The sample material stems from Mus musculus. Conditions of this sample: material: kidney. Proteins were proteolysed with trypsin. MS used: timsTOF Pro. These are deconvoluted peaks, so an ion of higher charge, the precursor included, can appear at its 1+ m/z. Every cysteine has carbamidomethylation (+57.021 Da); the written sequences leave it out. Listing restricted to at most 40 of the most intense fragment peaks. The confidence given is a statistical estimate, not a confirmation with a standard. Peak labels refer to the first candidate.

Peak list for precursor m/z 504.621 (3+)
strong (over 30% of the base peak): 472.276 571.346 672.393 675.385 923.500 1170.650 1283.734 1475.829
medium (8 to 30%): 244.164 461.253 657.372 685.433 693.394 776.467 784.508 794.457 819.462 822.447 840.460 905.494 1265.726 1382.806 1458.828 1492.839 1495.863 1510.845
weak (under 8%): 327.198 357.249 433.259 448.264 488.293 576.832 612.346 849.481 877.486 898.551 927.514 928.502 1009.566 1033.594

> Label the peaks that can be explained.
244.164 y2 +PK
357.249 y3 +L
472.276 y4 +D
571.346 y5 +V
672.393 y6 +T
819.462 y7 +F
1033.594 y8 +K[hydroxyisobutyryl]
1170.650 y9 +H
1283.734 y10 +L
1382.806 y11 +V
693.394 b5
840.460 b6 +F
1265.726 y10-H2O
461.253 b4-H2O
675.385 b5-H2O
822.447 b6-H2O
923.500 b7-H2O
612.346 LHK[hydroxyisobutyryl]F internal

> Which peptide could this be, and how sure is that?
EVLHK[hydroxyisobutyryl]FTVDLPK (confidence 90%)